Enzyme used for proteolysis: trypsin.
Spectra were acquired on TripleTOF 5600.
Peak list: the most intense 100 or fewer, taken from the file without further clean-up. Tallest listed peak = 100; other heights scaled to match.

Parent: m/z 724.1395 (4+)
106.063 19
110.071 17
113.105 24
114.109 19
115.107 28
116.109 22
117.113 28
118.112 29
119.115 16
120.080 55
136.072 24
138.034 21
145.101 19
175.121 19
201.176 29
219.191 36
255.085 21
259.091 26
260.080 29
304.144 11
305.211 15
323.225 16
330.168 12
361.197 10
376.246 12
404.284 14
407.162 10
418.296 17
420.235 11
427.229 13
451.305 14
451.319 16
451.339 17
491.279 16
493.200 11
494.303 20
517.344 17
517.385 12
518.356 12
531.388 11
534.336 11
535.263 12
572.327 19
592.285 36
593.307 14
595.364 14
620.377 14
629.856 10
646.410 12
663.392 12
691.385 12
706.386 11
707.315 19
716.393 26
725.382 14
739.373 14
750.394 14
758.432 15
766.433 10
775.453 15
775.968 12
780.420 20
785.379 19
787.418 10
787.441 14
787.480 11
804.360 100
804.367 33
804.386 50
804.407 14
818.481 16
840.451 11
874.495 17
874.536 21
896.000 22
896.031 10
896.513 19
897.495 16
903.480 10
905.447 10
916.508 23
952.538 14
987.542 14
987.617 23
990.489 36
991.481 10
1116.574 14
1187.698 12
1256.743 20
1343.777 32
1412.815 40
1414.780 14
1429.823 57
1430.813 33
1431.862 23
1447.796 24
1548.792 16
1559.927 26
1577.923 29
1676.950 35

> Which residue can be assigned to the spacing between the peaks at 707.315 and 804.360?
The residue mass of proline (P) is 97.053, which matches the gap of 97.045.

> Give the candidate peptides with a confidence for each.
{"(+304.21)-K(+304.21)YGGELSSFVNLSVPDGSSWR": "secure, 99%"}

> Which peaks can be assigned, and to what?
- tag reporter, 113.105
- tag reporter, 114.109
- tag reporter, 115.107
- tag reporter, 116.109
- tag reporter, 117.113
- tag reporter, 118.112
- tag reporter, 119.115
- y1, 175.121
- whole tag, 305.211
- internal-ELS, 330.168
- y2, 361.197
- y4, 535.263
- b5 2+, 572.327
- y5, 592.285
- b7-H2O 2+, 663.392
- y6, 707.315
- y7, 804.360
- b11 2+, 896.000
- b12 2+, 952.538
- b13-NH3 2+, 987.542
- b6, 1256.743
- b7, 1343.777
- b8-H2O, 1412.815
- b10, 1676.950

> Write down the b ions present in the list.
b5, b6, b7, b10, b11 and b12.

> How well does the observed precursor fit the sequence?
Compared with the calculated m/z (724.1381), the error amounts to +2.0 ppm.